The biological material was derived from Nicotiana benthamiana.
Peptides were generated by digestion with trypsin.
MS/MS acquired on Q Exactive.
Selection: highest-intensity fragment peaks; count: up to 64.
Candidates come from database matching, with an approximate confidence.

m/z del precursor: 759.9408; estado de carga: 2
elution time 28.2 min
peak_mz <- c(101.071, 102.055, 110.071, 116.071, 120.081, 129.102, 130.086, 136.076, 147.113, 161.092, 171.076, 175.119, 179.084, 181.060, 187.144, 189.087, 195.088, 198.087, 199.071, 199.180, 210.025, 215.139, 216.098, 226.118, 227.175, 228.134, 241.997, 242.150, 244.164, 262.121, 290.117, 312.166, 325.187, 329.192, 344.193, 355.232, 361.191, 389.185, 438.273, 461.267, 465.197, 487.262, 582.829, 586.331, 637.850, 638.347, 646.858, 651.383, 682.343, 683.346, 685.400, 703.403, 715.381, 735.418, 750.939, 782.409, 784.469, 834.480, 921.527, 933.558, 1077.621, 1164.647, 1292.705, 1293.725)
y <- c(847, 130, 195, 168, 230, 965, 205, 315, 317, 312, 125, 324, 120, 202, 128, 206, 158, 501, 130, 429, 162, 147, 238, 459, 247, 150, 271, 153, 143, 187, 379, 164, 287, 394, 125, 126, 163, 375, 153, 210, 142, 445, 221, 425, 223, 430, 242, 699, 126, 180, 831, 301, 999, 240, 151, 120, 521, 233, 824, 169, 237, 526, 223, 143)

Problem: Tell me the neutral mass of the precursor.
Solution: The calculation (m/z − 1.00728) × 2 returns 1517.867 Da.

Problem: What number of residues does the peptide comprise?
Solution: Residues: 15.

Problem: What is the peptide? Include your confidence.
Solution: ILQSGVHVVVGTPGR
P(correct): 99%
Lower-ranked matches: nothing close

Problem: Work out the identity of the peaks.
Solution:
y1 +R 175.12
y3 +PG 329.19
y5 +GT 487.26
y6 +V 586.33
y7 +V 685.40
y8 +V 784.47
y9 +H 921.53
y9++ 461.27
y11 +GV 1077.62
y12 +S 1164.65
y12++ 582.83
y13 +Q 1292.71
y13++ 646.86
y14++ +L 703.40
b2 +IL 227.18
b3 +Q 355.23
b7 735.42
b8 +V 834.48
b9 +V 933.56
y3-NH3 312.17
y13-H2O++ 637.85
y13-NH3++ 638.35
a2 199.18
prec-H2O++ 750.94
QS-H2O internal 198.09
QS internal 216.10
LQ internal 242.15
immonium Q 101.07
immonium H 110.07